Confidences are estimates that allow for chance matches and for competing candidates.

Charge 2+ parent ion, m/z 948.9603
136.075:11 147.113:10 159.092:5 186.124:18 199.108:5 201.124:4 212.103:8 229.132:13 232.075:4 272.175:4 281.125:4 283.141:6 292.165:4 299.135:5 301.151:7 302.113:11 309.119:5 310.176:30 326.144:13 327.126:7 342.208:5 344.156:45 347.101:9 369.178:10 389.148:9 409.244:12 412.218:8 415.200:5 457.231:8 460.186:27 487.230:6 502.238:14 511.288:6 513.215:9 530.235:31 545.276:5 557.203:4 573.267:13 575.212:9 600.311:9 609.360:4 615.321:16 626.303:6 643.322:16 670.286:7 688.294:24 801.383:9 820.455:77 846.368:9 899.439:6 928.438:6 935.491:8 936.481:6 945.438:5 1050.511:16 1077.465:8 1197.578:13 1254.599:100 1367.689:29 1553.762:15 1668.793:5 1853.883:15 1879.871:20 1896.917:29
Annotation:
136.075,Y immonium
147.113,y1
159.092,W immonium
201.124,internal SL
212.103,b2-17
229.132,b2
281.125,internal PNS-18
292.165,y2-18
299.135,internal PNS
302.113,internal DW
310.176,y2
326.144,b3-18
327.126,b3-17
344.156,b3
409.244,y3
412.218,internal PNSL
415.200,internal DWI
502.238,a4
511.288,internal PNSLV
530.235,b4
609.360,y5
615.321,a5
643.322,b5
688.294,b12(2+)
820.455,y7
935.491,y8
1050.511,y9
1077.465,b9
1197.578,y10
1254.599,y11
1367.689,y12
1553.762,y13
1668.793,y14
1896.917,precursor
Ranked matches:
  [Carbamyl]-GKDWIGFDDPNSLVYK | 0.80
  GK[Carbamyl]DWIGFDDPNSLVYK | 0.05
These differ only in where the modification sits.
Measured neutral mass: 1895.906 Da

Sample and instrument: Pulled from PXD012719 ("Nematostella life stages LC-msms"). Origin (species): Nematostella vectensis. Proteins were cut into peptides with trypsin. Measured on Q Exactive. The software merged each recognised isotope cluster into one peak at charge 1.